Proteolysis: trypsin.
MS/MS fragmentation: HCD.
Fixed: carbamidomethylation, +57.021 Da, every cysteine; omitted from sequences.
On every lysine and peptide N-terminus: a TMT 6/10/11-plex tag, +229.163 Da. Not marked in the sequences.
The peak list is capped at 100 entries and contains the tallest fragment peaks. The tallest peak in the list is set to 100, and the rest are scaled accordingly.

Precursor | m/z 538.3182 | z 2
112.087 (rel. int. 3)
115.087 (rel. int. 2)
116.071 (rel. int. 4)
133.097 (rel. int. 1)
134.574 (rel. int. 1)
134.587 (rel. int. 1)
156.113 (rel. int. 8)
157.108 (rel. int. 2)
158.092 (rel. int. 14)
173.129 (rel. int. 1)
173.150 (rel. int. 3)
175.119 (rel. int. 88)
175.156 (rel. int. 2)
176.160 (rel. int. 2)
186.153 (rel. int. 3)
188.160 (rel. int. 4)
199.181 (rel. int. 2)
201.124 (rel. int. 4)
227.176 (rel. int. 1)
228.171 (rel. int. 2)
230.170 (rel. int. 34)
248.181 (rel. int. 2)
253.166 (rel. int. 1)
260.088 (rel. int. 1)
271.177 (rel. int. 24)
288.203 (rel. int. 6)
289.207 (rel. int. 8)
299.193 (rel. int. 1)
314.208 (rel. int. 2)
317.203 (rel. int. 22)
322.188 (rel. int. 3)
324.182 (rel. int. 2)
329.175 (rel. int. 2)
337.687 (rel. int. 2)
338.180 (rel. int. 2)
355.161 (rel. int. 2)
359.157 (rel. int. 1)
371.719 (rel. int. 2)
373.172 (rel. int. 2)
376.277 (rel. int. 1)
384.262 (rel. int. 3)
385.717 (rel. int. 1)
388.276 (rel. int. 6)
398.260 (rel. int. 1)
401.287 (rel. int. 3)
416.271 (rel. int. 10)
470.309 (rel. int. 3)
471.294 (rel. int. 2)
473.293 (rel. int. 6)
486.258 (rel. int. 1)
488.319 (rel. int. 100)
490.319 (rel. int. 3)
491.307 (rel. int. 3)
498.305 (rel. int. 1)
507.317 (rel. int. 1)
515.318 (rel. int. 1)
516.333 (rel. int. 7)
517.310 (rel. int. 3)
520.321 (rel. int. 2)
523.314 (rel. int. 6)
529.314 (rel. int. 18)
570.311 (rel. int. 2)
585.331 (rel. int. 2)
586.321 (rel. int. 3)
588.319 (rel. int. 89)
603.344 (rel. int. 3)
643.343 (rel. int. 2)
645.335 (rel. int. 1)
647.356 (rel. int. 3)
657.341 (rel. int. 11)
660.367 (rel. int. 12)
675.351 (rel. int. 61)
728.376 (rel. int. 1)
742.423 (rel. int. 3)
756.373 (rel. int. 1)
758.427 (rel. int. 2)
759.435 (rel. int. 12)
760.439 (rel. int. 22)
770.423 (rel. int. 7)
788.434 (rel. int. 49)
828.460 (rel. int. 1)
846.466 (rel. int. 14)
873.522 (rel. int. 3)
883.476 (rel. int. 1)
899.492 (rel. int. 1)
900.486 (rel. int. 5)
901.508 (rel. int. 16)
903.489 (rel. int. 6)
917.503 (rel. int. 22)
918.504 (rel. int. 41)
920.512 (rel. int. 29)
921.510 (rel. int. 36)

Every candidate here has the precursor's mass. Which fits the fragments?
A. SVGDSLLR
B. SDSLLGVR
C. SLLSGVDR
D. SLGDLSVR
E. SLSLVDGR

A, which is SVGDSLLR. b and y ions matched to peaks: 13 for A, 4 for B, 4 for C, 4 for D and 5 for E.

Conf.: 99%
Peak identities: 112.087 = Imm-R-NH3, 157.108 = y1-H2O, 158.092 = y1-NH3, 173.129 = internal SL-CO, 175.119 = y1, 199.181 = internal LL-CO, 201.124 = internal SL, 227.176 = internal LL, 230.170 = intact tag, 260.088 = internal GDS, 271.177 = y2-NH3, 288.203 = y2, 289.207 = a1, 314.208 = internal SLL, 317.203 = b1, 359.157 = internal VGDS, 373.172 = internal GDSL, 384.262 = y3-NH3, 388.276 = a2, 398.260 = b2-H2O, 401.287 = y3, 416.271 = b2, 470.309 = y4-H2O, 471.294 = y4-NH3, 473.293 = b3, 488.319 = y4, 529.314 = precursor-H2O++, 570.311 = b4-H2O, 585.331 = y5-H2O, 586.321 = y5-NH3, 588.319 = b4, 603.344 = y5, 643.343 = y6-NH3, 647.356 = a5, 657.341 = b5-H2O, 660.367 = y6, 675.351 = b5, 759.435 = y7, 760.439 = a6, 770.423 = b6-H2O, 788.434 = b6